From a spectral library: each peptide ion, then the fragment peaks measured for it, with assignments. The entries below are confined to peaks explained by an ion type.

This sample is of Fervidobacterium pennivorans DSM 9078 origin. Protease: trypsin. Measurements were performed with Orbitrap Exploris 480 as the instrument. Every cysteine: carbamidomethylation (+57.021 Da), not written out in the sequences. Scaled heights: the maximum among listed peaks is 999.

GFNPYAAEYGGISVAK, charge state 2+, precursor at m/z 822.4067
- 120.081 / 380 <imm(F)>
- 129.102 / 269 <y1-H2O>
- 130.086 / 128 <y1-NH3>
- 136.076 / 324 <imm(Y)>
- 147.113 / 250 <y1>
- 177.103 / 776 <a2>
- 184.110 / 55 <NP-CO internal>
- 200.139 / 70 <y2-H2O>
- 205.098 / 441 <b2>
- 212.104 / 113 <NP internal>
- 218.151 / 311 <y2>
- 233.129 / 641 <PY-CO internal>
- 235.109 / 77 <YA internal>
- 261.124 / 423 <PY internal>
- 262.121 / 112 <FN internal>
- 317.219 / 95 <y3>
- 319.141 / 290 <b3>
- 332.162 / 376 <PYA internal>
- 403.201 / 138 <PYAA internal>
- 404.253 / 352 <y4>
- 416.193 / 83 <b4>
- 446.203 / 97 <NPYA internal>
- 532.240 / 139 <PYAAE internal>
- 562.234 / 125 <b5-NH3>
- 574.359 / 134 <y6>
- 631.379 / 407 <y7>
- 633.272 / 110 <b6-NH3>
- 663.345 / 231 <y13++>
- 695.303 / 70 <PYAAEY internal>
- 794.443 / 594 <y8>
- 905.476 / 78 <y9-H2O>
- 923.485 / 531 <y9>
- 994.523 / 999 <y10>
- 1065.560 / 996 <y11>
- 1228.625 / 404 <y12>
- 1325.676 / 679 <y13>
Posterior probability: 0.99

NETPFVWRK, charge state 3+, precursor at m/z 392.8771
- 120.081 / 999 <imm(F)>
- 129.102 / 453 <y1-H2O>
- 130.086 / 98 <y1-NH3>
- 147.113 / 210 <y1>
- 159.092 / 58 <imm(W)>
- 216.098 / 104 <a2>
- 245.153 / 96 <y3++>
- 294.685 / 160 <y4++>
- 303.211 / 58 <y2>
- 368.218 / 138 <y5++>
- 416.745 / 618 <y6++>
- 467.271 / 67 <y7++>
- 489.289 / 352 <y3>
- 588.363 / 428 <y4>
- 735.429 / 404 <y5>
- 832.485 / 139 <y6>
Posterior probability: 0.99

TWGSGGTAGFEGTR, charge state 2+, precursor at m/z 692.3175
- 158.093 / 204 <y1-NH3>
- 159.091 / 79 <imm(W)>
- 175.119 / 999 <y1>
- 260.139 / 470 <a2>
- 287.135 / 102 <GGTA internal>
- 288.134 / 209 <b2>
- 333.190 / 74 <y3>
- 666.326 / 130 <y6>
- 737.359 / 116 <y7>
- 838.397 / 72 <y8>
- 895.427 / 78 <y9>
- 952.446 / 191 <y10>
- 1039.481 / 174 <y11>
- 1078.485 / 87 <y12-H2O>
- 1079.469 / 100 <y12-NH3>
- 1096.501 / 835 <y12>
Posterior probability: 0.99

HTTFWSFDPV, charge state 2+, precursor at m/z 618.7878
- 120.081 / 295 <imm(F)>
- 159.092 / 63 <imm(W)>
- 215.139 / 999 <y2>
- 221.103 / 27 <b2-H2O>
- 239.113 / 128 <b2>
- 312.155 / 27 <y3-H2O>
- 322.151 / 40 <b3-H2O>
- 330.167 / 81 <y3>
- 340.162 / 33 <b3>
- 469.219 / 50 <b4-H2O>
- 487.230 / 61 <b4>
- 645.315 / 45 <a5>
- 673.308 / 56 <b5>
- 742.332 / 64 <b6-H2O>
- 760.343 / 40 <b6>
- 889.393 / 27 <b7-H2O>
- 1004.426 / 47 <b8-H2O>
- 1022.431 / 94 <b8>
Posterior probability: 0.99